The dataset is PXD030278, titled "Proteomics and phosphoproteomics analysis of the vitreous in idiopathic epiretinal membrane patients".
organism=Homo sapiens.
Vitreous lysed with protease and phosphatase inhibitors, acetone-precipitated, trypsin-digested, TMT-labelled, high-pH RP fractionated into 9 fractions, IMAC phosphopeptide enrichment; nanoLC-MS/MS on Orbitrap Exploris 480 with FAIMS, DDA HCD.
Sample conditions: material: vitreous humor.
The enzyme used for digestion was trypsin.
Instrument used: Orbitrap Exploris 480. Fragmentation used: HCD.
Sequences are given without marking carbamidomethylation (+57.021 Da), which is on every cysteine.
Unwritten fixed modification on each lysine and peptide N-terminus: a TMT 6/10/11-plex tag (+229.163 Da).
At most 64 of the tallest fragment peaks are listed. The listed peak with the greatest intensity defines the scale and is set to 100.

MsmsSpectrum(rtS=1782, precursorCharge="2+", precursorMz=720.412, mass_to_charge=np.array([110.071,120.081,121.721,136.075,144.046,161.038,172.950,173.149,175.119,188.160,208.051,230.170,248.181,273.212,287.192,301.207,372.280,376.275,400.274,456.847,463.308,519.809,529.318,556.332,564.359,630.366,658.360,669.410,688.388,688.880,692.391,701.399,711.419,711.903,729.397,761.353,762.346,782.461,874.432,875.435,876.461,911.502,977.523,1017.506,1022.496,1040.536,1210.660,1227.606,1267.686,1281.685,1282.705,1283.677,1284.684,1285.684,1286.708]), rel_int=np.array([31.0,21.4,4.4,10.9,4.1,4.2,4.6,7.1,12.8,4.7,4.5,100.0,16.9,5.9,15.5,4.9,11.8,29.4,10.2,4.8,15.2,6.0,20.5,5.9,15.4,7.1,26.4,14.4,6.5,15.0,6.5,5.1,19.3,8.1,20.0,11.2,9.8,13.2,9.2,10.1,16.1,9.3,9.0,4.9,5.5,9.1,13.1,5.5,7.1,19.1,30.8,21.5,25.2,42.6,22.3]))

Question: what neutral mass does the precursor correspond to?
Take the m/z, subtract 1.00728, multiply what remains by 2, and you get 1438.809 Da.

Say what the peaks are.
376.275 [y1 +K]; 463.308 [y2 +S]; 564.359 [y3 +T]; 711.419 [y4 +F]; 782.461 [y5 +A]; 911.502 [y6 +E]; 1040.536 [y7 +E]; 287.192 [b1 +G]; 400.274 [b2 +I]; 529.318 [b3 +E]; 658.360 [b4 +E]; 729.397 [b5 +A]; 876.461 [b6 +F]; 977.523 [b7 +T]; 372.280 [a2]; 630.366 [a4]; 701.399 [a5]; 711.903 [parent-17^2]; 120.081 [imm F]; 230.170 [cleaved tag]

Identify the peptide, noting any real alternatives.
GIEEAFTSK (prob. 99%)